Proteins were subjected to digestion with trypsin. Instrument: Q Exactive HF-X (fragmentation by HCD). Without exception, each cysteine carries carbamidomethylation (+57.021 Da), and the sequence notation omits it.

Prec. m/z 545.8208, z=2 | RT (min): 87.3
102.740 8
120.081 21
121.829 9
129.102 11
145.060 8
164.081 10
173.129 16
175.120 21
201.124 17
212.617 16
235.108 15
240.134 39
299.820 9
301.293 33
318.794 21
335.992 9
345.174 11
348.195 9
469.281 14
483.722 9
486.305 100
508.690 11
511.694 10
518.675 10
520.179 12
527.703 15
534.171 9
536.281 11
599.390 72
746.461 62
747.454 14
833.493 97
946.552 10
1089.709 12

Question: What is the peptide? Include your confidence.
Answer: GSLSFLPTLR [0.99]

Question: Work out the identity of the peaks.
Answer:
175.120	y1
486.305	y4
599.390	y5
746.461	y6
833.493	y7
145.060	b2
345.174	b4
469.281	y4-NH3
240.134	b3-H2O
173.129	internal SL-CO
201.124	internal SL
235.108	internal SF
348.195	internal LSF
120.081	Imm-F

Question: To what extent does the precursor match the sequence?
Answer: Against the calculated m/z of 545.8164, the error is +8.1 ppm.

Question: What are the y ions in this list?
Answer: y1, y4, y5, y6 and y7.

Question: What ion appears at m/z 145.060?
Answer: m/z 145.060 represents b2, namely the first 2 residues (GS), charge 1+.

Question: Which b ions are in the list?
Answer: b2 and b4.